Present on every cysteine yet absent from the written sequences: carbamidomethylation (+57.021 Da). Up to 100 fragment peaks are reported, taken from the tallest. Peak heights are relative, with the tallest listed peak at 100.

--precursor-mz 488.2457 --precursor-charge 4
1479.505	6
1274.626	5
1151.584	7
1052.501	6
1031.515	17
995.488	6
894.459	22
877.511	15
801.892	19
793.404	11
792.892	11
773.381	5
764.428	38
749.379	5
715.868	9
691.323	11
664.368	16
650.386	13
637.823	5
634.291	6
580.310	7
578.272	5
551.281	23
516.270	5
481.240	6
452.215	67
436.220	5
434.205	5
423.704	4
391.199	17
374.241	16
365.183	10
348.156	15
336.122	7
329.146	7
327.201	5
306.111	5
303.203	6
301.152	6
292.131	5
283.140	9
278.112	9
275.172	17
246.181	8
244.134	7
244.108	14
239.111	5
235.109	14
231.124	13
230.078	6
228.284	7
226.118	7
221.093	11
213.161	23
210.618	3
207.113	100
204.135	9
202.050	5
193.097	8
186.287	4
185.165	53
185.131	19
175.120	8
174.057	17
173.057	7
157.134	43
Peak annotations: {"157.13": "a2", "185.13": "b2", "230.08": "int(GDG)", "292.13": "int(AYG)", "329.15": "int(GDGV)", "336.12": "int(YGD)", "348.16": "y2-NH3", "365.18": "y2", "434.21": "y3-H2O", "452.22": "y3", "481.24": "int(HTEL)", "551.28": "y4", "580.31": "y9++", "637.82": "y10++", "664.37": "y5", "715.87": "y12++", "773.38": "y13++", "792.89": "y14-H2O++", "793.40": "y6", "801.89": "y14++", "894.46": "y7", "1031.52": "y8"}
Likeliest peptide: IAYGDGVDKHTELVSW(diox)K
Reliability: 90%
Modified residues: dioxidation on W16
Error: +0.3 ppm
Intensity explained: 38%
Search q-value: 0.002
Order not fixed by the main ion series: I1-A2, G6-V7, W16-K17

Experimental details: The biological material was derived from Bombyx mori. Experimental condition: material: whole animal; time: egg, freshly laid (white); stage: egg. Digestion of the proteins employed trypsin. Recorded with HCD fragmentation (instrument: Orbitrap Exploris 480).